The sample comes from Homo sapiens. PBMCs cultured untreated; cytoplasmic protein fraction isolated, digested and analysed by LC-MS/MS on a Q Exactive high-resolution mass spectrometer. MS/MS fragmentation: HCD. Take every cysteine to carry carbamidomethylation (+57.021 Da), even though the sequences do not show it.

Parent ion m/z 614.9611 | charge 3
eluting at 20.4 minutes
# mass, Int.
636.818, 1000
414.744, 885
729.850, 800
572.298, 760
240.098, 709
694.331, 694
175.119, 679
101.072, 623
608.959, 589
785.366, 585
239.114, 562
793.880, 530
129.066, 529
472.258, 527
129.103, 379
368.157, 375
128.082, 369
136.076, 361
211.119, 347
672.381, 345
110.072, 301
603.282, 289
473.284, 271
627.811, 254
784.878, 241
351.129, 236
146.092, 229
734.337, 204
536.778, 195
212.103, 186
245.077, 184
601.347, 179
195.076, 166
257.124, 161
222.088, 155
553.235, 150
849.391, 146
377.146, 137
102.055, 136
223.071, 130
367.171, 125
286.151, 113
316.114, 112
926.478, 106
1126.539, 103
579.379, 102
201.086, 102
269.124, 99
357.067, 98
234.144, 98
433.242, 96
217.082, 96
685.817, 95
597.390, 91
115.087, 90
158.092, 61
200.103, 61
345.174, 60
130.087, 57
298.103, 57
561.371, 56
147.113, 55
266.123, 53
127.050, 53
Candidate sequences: {"QQQADEAEDRAQGLQR": "99%"}
PTMs: none | Chemical formula: C72H119N27O30 | Calculated monoisotopic mass: 1841.8616 Da | Share of listed intensity explained: 71% | Backbone bonds with an ion: 12 of 15 | Protein: Tropomyosin alpha-4 chain (TPM4, P67936) | Taxon: Homo sapiens | Measured neutral mass: 1841.861 Da
Assignments: [(636.818, "y11++"), (414.744, "y7++"), (729.850, "y13++"), (572.298, "y10++"), (240.098, "b2-NH3+"), (694.331, "y12++"), (175.119, "y1+"), (101.072, "a1+"), (608.959, "parent-H2O+++"), (785.366, "y14-NH3++"), (239.114, "b2-H2O+"), (793.880, "y14++"), (472.258, "y8++"), (368.157, "b3-NH3+"), (672.381, "y6+"), (473.284, "y4+"), (627.811, "y11-H2O++"), (784.878, "y14-H2O++"), (536.778, "y9++"), (245.077, "int. DE"), (601.347, "y5+"), (257.124, "b2+"), (553.235, "b5-H2O+"), (849.391, "y15-NH3++"), (102.055, "Imm-E"), (367.171, "b3-H2O+"), (286.151, "y2-NH3+"), (316.114, "int. ADE"), (926.478, "y8-NH3+"), (201.086, "int. EA"), (217.082, "int. DE-CO"), (685.817, "y12-NH3++"), (158.092, "y1-NH3+"), (200.103, "int. QA"), (298.103, "int. ADE-H2O")]